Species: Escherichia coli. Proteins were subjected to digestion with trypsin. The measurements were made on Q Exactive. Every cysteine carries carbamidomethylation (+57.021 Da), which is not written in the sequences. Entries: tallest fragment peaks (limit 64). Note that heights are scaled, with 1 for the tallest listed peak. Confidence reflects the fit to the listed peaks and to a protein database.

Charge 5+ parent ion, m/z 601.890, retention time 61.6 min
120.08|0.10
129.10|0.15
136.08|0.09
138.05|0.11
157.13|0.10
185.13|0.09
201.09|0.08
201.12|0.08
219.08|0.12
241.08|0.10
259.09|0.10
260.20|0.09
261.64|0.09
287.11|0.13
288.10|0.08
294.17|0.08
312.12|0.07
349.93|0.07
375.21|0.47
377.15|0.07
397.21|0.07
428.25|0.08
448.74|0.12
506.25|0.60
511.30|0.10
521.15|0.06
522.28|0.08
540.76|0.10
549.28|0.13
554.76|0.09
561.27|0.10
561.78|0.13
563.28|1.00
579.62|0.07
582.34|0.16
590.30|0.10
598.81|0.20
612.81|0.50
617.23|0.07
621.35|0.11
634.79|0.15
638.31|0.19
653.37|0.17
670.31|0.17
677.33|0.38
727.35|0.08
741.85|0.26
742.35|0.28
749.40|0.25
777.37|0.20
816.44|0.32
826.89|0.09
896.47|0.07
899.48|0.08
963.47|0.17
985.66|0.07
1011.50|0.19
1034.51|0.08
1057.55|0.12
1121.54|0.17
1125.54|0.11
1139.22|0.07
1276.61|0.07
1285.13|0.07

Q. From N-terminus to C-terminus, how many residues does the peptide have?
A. 26 residues in total.

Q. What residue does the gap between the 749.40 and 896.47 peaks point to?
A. A residue mass of 147.07, that of phenylalanine (F), matches the observed gap of 147.07.

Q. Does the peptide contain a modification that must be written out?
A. Yes, the peptide has oxidation on M16 and oxidation on M19.

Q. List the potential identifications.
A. {"HRLDVQFDNVEEAIAM[Oxidation]SAM[Oxidation]YAANHLK": "almost certain, 99%"}

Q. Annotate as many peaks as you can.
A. 120.08 is Imm-F; 129.10 is y1-H2O; 136.08 is Imm-Y; 157.13 is internal AI-CO; 185.13 is internal AI; 201.09 is internal EA; 219.08 is internal AM[Oxidation]; 241.08 is internal EE-H2O; 259.09 is internal EE; 260.20 is y2; 261.64 is b4(2+); 294.17 is b2; 375.21 is b6(2+); 377.15 is internal FDN; 448.74 is b7(2+); 506.25 is b8(2+); 511.30 is y4; 522.28 is b4; 554.76 is b9-NH3(2+); 561.27 is y10(2+); 561.78 is y10(2+) M+1; 563.28 is b9(2+); 582.34 is y5; 612.81 is b10(2+); 621.35 is b5; 634.79 is y11(2+); 638.31 is y12-CH4SO(2+); 653.37 is y6; 670.31 is y12(2+); 677.33 is b11(2+); 741.85 is b12(2+); 742.35 is b12(2+) M+1; 749.40 is b6; 777.37 is b13(2+); 816.44 is y7; 826.89 is y15(2+); 896.47 is b7; 899.48 is y8-CH4SO; 963.47 is y8; 1011.50 is b8; 1034.51 is y9; 1057.55 is y10-CH4SO; 1121.54 is y10; 1125.54 is b9